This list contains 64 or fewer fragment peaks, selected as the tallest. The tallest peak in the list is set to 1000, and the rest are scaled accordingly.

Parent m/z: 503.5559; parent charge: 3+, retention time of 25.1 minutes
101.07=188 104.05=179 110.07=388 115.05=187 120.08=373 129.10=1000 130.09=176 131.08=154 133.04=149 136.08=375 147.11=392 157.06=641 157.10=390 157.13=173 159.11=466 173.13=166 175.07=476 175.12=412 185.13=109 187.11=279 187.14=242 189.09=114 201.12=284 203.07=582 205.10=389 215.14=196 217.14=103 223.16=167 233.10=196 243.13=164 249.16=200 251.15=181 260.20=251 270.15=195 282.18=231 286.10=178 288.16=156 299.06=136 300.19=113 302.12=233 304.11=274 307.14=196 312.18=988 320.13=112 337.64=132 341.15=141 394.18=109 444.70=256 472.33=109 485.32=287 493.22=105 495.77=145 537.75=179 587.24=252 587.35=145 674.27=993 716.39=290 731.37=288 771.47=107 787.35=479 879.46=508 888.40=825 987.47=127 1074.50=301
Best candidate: SDTMSVTLSC[Carbamidomethyl]DHR
ID confidence: 0.99
Close rivals: none
Mods: carbamidomethylation on C10
Theoretical neutral mass: 1507.6395 Da
Explained intensity: 56%
Protein match: Acetyltransferase component of pyruvate dehydrogenase complex (LOC116297632, A0A6P8I1U6)
Peptide ends: one end was not made by the enzyme
Peak assignments: 175.12 [y1]; 312.18 [y2]; 587.24 [y4]; 674.27 [y5]; 337.64 [y5 2+]; 787.35 [y6]; 394.18 [y6 2+]; 888.40 [y7]; 444.70 [y7 2+]; 987.47 [y8]; 1074.50 [y9]; 537.75 [y9 2+]; 203.07 [b2]; 304.11 [b3]; 205.10 [y3-H2O 2+]; 286.10 [b3-H2O]; 175.07 [a2]; 159.11 [SV-CO internal]; 173.13 [VT-CO internal]; 187.11 [SV internal]; 187.14 [TL-CO internal]; 201.12 [VT internal]; 215.14 [TL internal]; 233.10 [TM internal]; 270.15 [SVT-H2O internal]; 288.16 [SVT internal]; 302.12 [TMS-H2O internal]; 320.13 [TMS internal]; 104.05 [M immonium]; 110.07 [H immonium]; 133.04 [C(cam) immonium]

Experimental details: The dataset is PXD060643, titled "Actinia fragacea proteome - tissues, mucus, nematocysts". Sample source (organism): Actinia fragacea. Experimental condition: extract: SDT buffer protein extract, trypsin digest. The digestion used trypsin. Tandem mass spectra were obtained on Q Exactive HF by means of HCD fragmentation.